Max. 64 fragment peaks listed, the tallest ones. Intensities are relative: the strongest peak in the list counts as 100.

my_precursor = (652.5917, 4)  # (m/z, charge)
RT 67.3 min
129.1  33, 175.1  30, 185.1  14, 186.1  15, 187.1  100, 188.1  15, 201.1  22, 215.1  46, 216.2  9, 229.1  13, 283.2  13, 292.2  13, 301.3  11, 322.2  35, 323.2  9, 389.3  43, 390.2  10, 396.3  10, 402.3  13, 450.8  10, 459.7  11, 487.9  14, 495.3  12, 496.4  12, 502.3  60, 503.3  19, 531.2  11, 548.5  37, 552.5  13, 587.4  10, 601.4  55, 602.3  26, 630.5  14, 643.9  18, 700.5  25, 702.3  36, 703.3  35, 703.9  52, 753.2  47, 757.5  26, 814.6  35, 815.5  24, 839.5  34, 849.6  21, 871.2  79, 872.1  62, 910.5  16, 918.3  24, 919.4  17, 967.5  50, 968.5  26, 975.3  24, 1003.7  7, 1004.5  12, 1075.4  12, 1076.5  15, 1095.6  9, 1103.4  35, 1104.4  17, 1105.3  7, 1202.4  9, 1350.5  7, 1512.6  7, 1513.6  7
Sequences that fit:
#1 VREDSDTDGQVFYKGPLVVLVDR, 99%
PTMs: none
Molecular formula: C115H183N31O38
Calculated mass: 2606.3340 Da
Bond coverage: 16 of 22
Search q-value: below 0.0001
Precursor neutral mass: 2606.338 Da
Stretches of unproven order: V1-R2, E3-S5, F12-Y13, P16-L17, V21-D22
Peak assignments: 175.1 (y(1)); 389.3 (y(3)); 502.3 (y(4)); 601.4 (y(5)); 301.3 (y(5)^2+); 700.5 (y(6)); 910.5 (y(8)); 967.5 (y(9)); 1095.6 (y(10)); 548.5 (y(10)^2+); 753.2 (y(13)^2+); 129.1 (b(2)^2+); 587.4 (b(5)); 702.3 (b(6)); 402.3 (b(7)^2+); 918.3 (b(8)); 459.7 (b(8)^2+); 975.3 (b(9)); 1103.4 (b(10)); 552.5 (b(10)^2+); 1202.4 (b(11)); 1512.6 (b(13)); 849.6 (b(15)^2+); 1075.4 (a(10)); 390.2 (y(3) iso1); 503.3 (y(4) iso1); 602.3 (y(5) iso1); 919.4 (b(8) iso1); 968.5 (y(9) iso1); 1104.4 (b(10) iso1); 1513.6 (b(13) iso1)

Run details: Digestion was done with trypsin. Data were collected with HCD fragmentation on Orbitrap Fusion. Fragment masses are of low resolution, good to about 0.5 m/z.